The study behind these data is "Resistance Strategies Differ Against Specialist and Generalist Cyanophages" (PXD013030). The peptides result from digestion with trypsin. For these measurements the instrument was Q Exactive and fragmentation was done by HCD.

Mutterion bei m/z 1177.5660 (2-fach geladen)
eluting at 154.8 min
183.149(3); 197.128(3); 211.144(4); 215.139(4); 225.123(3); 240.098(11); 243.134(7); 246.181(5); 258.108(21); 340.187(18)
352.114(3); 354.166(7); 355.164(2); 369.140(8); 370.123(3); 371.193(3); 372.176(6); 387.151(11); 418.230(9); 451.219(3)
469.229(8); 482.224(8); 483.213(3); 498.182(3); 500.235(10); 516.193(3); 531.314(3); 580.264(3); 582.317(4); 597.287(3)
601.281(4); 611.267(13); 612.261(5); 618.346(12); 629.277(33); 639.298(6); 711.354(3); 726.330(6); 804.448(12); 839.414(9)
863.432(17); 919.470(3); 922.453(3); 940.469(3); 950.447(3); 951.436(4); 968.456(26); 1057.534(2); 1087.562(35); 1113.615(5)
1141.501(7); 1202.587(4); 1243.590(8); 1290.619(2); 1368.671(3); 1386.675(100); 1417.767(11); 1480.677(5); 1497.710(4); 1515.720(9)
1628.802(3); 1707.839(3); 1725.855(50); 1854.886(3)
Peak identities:
* 246.181 = y2
* 418.230 = y4
* 531.314 = y5
* 618.346 = y6
* 804.448 = y8
* 919.470 = y9
* 1087.562 = y11
* 1202.587 = y12
* 1386.675 = y14
* 1515.720 = y15
* 1628.802 = y16
* 1725.855 = y17
* 863.432 = y17++
* 1854.886 = y18
* 243.134 = b2
* 372.176 = b3
* 500.235 = b4
* 629.277 = b5
* 726.330 = b6
* 839.414 = b7
* 968.456 = b8
* 1368.671 = y14-H2O
* 1497.710 = y15-H2O
* 1707.839 = y17-H2O
* 225.123 = b2-H2O
* 354.166 = b3-H2O
* 482.224 = b4-H2O
* 483.213 = b4-NH3
* 611.267 = b5-H2O
* 950.447 = b8-H2O
* 951.436 = b8-NH3
* 215.139 = a2
* 601.281 = a5
* 183.149 = int PL-CO
* 211.144 = int PL
* 240.098 = int EQ-H2O
* 258.108 = int EQ
* 340.187 = int EPL
* 355.164 = int QEP
* 369.140 = int EQE-H2O
* 371.193 = int IEQ
* 387.151 = int EQE
* 469.229 = int EPLE
* 639.298 = int PLEPSD
Best match: EIEQEPLEPSDPADSVSLGDVK
Probability correct: 99%
Intensity explained: 86%; Cleavages seen: 15 of 21; Precursor neutral mass: 2353.117 Da; Stretches of unproven order: E1-I2, P9-S10, P12-A13, S15-V16, G19-D20, V21-K22